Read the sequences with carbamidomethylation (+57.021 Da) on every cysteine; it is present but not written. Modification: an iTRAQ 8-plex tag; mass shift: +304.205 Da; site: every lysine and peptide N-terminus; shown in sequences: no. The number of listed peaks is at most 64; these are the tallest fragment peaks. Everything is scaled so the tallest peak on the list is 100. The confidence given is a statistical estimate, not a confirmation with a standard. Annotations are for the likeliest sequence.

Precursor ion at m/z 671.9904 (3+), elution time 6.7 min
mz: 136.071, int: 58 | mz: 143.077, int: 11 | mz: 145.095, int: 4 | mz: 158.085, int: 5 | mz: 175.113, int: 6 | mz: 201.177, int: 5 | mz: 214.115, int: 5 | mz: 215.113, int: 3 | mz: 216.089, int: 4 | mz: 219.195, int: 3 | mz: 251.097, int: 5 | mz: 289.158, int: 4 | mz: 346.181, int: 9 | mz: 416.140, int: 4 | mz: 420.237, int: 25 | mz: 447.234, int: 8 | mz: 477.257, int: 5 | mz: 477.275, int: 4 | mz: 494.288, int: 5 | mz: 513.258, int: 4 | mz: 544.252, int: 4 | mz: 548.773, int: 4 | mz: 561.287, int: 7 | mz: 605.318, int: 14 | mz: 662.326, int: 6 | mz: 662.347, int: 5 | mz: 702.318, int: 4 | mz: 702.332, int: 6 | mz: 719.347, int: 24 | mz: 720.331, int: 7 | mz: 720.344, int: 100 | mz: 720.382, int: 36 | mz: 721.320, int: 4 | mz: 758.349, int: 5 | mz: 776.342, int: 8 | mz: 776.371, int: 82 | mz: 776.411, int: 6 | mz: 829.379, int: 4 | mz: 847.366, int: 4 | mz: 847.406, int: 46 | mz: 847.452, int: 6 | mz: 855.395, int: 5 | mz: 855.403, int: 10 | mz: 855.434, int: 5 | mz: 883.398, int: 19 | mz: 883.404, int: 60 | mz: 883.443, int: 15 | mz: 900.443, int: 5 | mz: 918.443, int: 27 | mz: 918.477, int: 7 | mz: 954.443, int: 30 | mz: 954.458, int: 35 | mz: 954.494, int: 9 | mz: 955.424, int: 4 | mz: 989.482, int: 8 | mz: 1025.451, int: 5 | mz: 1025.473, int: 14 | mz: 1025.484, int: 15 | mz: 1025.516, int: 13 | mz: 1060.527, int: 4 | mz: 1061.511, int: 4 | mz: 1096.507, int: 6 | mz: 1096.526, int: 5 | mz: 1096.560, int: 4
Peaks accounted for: 215.113 -> y2-17; 289.158 -> y3; 346.181 -> y4; 420.237 -> b1; 447.234 -> y5; 477.257 -> b2; 544.252 -> y6-17; 605.318 -> b3; 662.326 -> y7; 702.318 -> y8-17; 702.332 -> b4-18; 719.347 -> y8; 720.344 -> b4; 758.349 -> y9-18; 776.371 -> y9; 829.379 -> y10-18; 847.406 -> y10; 883.404 -> b5; 900.443 -> y11-18; 918.443 -> y11; 954.443 -> b6; 989.482 -> y12; 1025.484 -> b7; 1060.527 -> y13; 1096.526 -> b8
Candidates, best first: {"DGQDYAAAAAGGTNTGGGR": "high, 99%"}
PTMs: only the fixed ones; Elemental formula: C74[13C]7H128N27[15N]O32; Matched intensity: 58%; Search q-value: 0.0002; Neutral mass: 2012.949 Da; Order not fixed by the main ion series: T13-N14, G17-R19

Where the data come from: The biological source of the sample is Arachis hypogaea. The sample: run type: fraction series; material: shell; extract: high-pH reversed-phase peptide fraction; itraq channels: mixed treatment conditions. The digestion used trypsin. MS instrument: TripleTOF 5600.